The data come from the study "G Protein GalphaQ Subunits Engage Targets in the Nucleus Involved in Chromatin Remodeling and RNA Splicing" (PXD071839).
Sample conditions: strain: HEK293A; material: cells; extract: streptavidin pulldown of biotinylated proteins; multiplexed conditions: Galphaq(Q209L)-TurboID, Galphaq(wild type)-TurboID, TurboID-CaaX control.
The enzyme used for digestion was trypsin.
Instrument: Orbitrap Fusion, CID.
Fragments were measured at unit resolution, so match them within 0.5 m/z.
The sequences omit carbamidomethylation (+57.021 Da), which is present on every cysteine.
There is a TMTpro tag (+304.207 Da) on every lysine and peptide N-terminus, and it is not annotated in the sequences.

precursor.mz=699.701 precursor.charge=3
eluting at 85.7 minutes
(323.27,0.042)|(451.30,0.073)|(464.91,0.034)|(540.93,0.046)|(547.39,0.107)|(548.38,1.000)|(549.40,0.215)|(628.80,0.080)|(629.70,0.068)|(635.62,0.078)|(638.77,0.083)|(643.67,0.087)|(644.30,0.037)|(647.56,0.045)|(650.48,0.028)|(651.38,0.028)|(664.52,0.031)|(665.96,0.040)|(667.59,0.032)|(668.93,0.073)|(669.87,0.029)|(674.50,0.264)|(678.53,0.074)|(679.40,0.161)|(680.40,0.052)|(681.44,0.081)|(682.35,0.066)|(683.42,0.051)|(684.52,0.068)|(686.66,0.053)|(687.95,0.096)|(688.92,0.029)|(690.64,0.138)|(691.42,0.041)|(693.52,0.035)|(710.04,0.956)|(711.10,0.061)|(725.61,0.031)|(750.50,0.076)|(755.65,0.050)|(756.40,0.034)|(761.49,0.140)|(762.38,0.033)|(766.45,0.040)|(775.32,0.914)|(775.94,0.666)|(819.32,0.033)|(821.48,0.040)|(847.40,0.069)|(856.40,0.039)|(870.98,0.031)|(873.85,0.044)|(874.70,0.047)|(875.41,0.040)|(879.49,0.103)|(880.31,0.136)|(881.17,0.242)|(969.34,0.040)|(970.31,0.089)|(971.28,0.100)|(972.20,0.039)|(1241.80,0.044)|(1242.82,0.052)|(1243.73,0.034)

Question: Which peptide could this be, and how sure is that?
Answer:
- GAHIMNSTCAAMPK 99%

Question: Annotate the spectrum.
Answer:
ion	m/z
y2	548.38
b11²⁺	710.04
b12²⁺	775.32
b10²⁺	674.50
y2 M+1	549.40
y3	679.40
b9²⁺	638.77
y4	750.50
y1	451.30
y3 M+1	680.40
y5	821.48

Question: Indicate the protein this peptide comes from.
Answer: Centriolar coiled-coil protein of 110 kDa (CCP110, O43303), residues 490 to 503.

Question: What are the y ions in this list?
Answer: y1, y2, y3, y4 and y5.